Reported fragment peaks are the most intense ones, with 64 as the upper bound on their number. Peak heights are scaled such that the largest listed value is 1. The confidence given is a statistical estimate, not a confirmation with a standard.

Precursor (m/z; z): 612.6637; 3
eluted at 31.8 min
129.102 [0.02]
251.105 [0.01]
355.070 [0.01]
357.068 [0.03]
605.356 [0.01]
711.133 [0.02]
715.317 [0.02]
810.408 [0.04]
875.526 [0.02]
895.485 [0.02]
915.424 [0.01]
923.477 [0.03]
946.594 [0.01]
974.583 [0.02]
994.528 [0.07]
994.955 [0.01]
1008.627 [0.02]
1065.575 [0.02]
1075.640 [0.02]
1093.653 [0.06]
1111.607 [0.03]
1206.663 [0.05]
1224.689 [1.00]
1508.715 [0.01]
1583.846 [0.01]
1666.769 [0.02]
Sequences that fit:
* KETLKHLASLYANNHP [0.60]
Observed mass: 1834.969 Da
Labelled peaks: 715.317 y6, 915.424 y8, 1583.846 b14

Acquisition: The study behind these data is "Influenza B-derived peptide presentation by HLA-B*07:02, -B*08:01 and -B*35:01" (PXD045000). The sample analysed here came from Homo sapiens. Conditions of this sample: strain: C1R.B*07:02; material: B-lymphoblastoid cells; genotype: transfected with HLA-B*07:02; treatment: uninfected; extract: HLA class I peptides immunopurified with W6/32 antibody; fraction: pool 7. A protease was not used on the sample before the peptides were measured. The instrument used was Q Exactive.